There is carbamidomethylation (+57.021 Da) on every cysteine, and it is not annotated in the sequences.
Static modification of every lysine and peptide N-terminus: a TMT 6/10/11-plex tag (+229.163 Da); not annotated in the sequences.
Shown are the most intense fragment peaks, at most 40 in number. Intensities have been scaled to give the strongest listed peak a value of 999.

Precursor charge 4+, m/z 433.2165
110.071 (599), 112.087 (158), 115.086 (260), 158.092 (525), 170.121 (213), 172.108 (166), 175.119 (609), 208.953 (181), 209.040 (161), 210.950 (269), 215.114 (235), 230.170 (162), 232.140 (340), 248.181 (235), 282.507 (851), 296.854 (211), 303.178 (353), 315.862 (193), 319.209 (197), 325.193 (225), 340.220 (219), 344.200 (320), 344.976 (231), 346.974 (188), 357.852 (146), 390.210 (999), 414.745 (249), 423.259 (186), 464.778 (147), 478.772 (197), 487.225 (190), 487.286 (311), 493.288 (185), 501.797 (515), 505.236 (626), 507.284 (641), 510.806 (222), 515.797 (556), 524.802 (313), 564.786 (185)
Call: RHRPS[+79.9663]AGGPDSAGR
Confidence: 99%
Theoretical neutral mass: 1728.8372 Da | Share of listed intensity explained: 50% | Backbone bonds with an ion: 8 of 13 | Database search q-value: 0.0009 | Source protein: 1-phosphatidylinositol 4,5-bisphosphate phosphodiesterase beta-3 (PLCB3, Q01970) | Location: 470-483 | Taxon: Homo sapiens | Stretches of unproven order: R1-R3, P4-G7
Peak labels: 390.210 y4, 505.236 y5, 175.119 y1, 110.071 immonium H, 515.797 b8-H3PO4(2+), 158.092 y1-NH3, 303.178 y3, 232.140 y2, 487.286 b7-H3PO4(2+), 215.114 y2-NH3, 340.220 b3(2+), 487.225 y5-H2O, 423.259 b5-H3PO4(2+), 564.786 b8(2+), 230.170 intact tag, 112.087 immonium R-NH3, 357.852 b7(3+)

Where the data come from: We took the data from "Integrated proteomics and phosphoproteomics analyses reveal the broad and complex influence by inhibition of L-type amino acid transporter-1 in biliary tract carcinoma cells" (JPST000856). The biological source of the sample is Homo sapiens. Experimental condition: strain: HuCCT1; material: biliary tract cancer cells; extract: IMAC phosphopeptide enrichment. Digestion protease: trypsin. Instrument for these spectra: Q Exactive.